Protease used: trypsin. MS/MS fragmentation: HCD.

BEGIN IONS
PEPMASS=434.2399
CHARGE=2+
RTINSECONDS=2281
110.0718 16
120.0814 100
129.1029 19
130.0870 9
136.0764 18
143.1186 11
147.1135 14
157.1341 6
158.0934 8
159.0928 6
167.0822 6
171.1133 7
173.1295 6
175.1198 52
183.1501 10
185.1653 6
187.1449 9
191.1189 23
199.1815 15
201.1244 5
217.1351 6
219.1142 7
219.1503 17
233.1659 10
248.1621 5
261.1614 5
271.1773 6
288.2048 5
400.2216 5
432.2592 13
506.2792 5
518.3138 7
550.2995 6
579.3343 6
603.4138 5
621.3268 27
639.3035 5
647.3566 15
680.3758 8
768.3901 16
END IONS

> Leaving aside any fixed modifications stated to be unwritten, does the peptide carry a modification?
No.

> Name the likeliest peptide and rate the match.
VFAEVFR
Probability correct: 0.95
Runners-up: none close

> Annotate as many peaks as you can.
{"175.1198": "y1", "550.2995": "y4", "621.3268": "y5", "768.3901": "y6", "158.0934": "y1-NH3", "219.1503": "a2", "191.1189": "internal-FA-CO", "219.1142": "internal-FA", "120.0814": "imm(F)"}

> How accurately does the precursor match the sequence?
The m/z calculates to 434.2398, so the error is +0.2 ppm.

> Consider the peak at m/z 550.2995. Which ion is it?
Ion y4 is the peak at m/z 550.2995: the last 4 residues (EVFR), charge 1+.